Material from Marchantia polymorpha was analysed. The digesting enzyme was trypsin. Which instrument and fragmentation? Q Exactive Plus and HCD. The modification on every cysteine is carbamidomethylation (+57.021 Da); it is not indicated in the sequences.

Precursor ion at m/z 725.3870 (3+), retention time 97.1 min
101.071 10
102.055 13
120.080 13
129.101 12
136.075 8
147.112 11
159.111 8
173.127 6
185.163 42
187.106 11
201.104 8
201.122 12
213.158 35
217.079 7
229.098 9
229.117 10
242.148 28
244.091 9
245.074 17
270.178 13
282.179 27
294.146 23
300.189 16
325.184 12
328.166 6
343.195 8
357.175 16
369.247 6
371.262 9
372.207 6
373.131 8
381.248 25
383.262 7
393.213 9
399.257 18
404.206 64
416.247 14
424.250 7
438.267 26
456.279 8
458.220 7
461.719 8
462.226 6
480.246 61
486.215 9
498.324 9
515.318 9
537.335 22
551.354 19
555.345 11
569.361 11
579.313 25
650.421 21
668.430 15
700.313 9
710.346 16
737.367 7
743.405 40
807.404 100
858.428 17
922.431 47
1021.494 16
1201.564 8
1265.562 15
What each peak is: 147.112 [y1 +K], 294.146 [y2 +M[Oxidation]], 393.213 [y3 +V], 480.246 [y4 +S], 579.313 [y5 +V], 710.346 [y6 +M], 807.404 [y7 +P], 404.206 [y7²⁺], 922.431 [y8 +D], 461.719 [y8²⁺], 1021.494 [y9 +V], 1265.562 [y11 +DE], 213.158 [b2 +VL], 300.189 [b3 +S], 399.257 [b4 +V], 498.324 [b5 +V], 555.345 [b6 +G], 668.430 [b7 +I], 129.101 [y1-H2O], 416.247 [y4-CH4SO], 515.318 [y5-CH4SO], 743.405 [y7-CH4SO], 372.207 [y7-CH4SO²⁺], 858.428 [y8-CH4SO], 1201.564 [y11-CH4SO], 282.179 [b3-H2O], 381.248 [b4-H2O], 537.335 [b6-H2O], 650.421 [b7-H2O], 185.163 [a2], 371.262 [a4], 159.111 [int SV-CO], 173.127 [int LS-CO], 187.106 [int SV], 201.104 [int PM-CO], 201.122 [int LS], 217.079 [int DE-CO], 229.098 [int PM], 229.117 [int EV], 242.148 [int LQ], 244.091 [int QD], 245.074 [int DE], 270.178 [int VGI], 328.166 [int PMV], 343.195 [int SVVG], 357.175 [int LQD], 369.247 [int VVGI], 373.131 [int QDE], 383.262 [int VGIL], 486.215 [int LQDE], 101.071 [imm(Q)], 102.055 [imm(E)]
Peptide: VLSVVGILQDEVDPMVSVM[Oxidation]K [99%]
Modifications: oxidation on M19
Theoretical neutral mass: 2173.1374 Da
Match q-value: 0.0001
Source protein: AAA+ ATPase domain-containing protein (AXG93_1952s1040, A0A176WL91)
Taxon: Marchantia polymorpha
Measured neutral mass: 2173.139 Da